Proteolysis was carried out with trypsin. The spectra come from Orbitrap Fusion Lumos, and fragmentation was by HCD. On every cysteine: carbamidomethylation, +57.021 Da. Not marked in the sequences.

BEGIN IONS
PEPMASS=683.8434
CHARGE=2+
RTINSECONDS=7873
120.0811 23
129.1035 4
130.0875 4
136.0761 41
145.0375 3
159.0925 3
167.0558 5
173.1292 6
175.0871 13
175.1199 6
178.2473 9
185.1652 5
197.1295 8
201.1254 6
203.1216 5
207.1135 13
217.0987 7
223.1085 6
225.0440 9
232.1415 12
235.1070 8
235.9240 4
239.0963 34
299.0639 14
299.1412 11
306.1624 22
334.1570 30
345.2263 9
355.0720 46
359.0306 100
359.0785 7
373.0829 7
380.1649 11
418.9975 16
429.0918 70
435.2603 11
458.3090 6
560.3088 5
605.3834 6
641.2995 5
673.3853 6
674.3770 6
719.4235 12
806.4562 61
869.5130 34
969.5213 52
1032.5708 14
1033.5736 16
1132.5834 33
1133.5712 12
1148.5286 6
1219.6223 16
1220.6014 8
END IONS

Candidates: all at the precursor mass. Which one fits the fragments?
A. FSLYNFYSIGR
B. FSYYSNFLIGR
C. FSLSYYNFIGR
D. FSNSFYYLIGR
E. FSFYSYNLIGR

Selected: B, FSYYSNFLIGR.

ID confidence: very high
Fragment matches: 120.08 -> imm(F) | 136.08 -> imm(Y) | 175.12 -> y(1) | 207.11 -> a(2) | 217.10 -> b(2)-H2O | 232.14 -> y(2) | 235.11 -> b(2) | 345.23 -> y(3) | 380.16 -> b(3)-H2O | 458.31 -> y(4) | 605.38 -> y(5) | 719.42 -> y(6) | 806.46 -> y(7) | 969.52 -> y(8) | 1132.58 -> y(9) | 1219.62 -> y(10)